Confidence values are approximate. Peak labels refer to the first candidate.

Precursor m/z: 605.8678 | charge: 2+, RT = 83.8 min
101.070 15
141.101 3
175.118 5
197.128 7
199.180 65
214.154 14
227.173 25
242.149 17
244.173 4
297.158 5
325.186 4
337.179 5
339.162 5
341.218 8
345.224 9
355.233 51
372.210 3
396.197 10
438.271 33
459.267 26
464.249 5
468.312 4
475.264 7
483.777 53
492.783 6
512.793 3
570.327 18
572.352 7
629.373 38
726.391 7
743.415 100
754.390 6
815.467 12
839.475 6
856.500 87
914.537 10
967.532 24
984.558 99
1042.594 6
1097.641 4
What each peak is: y1 (175.118), y3 (345.224), y4 (459.267), y5 (572.352), y6 (629.373), y7 (743.415), y7++ (372.210), y8 (856.500), y9 (984.558), y9++ (492.783), y10 (1097.641), b2 (227.173), b3 (355.233), y7-NH3 (726.391), y8-NH3 (839.475), y9-NH3 (967.532), a2 (199.180), internal IQ-CO (214.154), internal IQ (242.149), imm. Q (101.070)
Call: LIQINGINGLR (near certain)
Modified residues: none
Molecular formula: C53H95N17O15
Calculated monoisotopic mass: 1209.7194 Da
Precursor error: +1.4 ppm
Share of listed intensity explained: 74%
Residues whose order the peaks leave open: G9-L10

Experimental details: Enzymatic digestion was performed using trypsin. MS instrument: LTQ Orbitrap Elite.